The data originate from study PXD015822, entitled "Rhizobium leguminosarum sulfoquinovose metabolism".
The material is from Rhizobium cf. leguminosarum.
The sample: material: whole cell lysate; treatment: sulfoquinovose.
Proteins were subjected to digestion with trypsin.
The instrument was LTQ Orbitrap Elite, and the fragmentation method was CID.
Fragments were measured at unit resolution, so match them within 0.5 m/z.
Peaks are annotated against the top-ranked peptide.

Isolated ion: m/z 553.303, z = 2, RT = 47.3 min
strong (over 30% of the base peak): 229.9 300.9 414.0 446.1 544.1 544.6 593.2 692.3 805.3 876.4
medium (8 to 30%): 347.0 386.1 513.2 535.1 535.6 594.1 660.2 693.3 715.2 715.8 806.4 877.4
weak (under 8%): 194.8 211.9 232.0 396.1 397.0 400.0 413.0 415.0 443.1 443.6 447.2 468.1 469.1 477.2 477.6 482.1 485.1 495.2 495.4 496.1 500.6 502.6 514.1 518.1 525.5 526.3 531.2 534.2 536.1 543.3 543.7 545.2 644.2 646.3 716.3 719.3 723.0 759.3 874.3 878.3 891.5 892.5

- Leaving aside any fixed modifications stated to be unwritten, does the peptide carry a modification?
  No reportable modification.

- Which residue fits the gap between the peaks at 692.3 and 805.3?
  A residue mass of 113.1, that of leucine or isoleucine (L/I), matches the observed gap of 113.0.

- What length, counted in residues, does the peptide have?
  Number of residues: 10.

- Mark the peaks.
  232.0	y2 +GR
347.0	y3 +D
446.1	y4 +V
593.2	y5 +F
692.3	y6 +V
805.3	y7 +I
876.4	y8 +A
502.6	y9++ +Q
229.9	b2 +TQ
300.9	b3 +A
414.0	b4 +I
513.2	b5 +V
660.2	b6 +F
759.3	b7 +V
874.3	b8 +D
211.9	b2-H2O
396.1	b4-H2O
495.2	b5-H2O
386.1	a4
485.1	a5
544.1	precursor-H2O++
415.0	b4 iso1
447.2	y4 iso1
514.1	b5 iso1
594.1	y5 iso1
693.3	y6 iso1
806.4	y7 iso1
877.4	y8 iso1

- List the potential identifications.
  TQAIVFVDGR
Est. probability: 99%
Other contenders: none found

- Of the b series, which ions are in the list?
  b2, b3, b4, b5, b6, b7 and b8.

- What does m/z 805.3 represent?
  m/z 805.3 is labelled y7, which refers to the last 7 residues (IVFVDGR), charge 1+.

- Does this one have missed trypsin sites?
  None.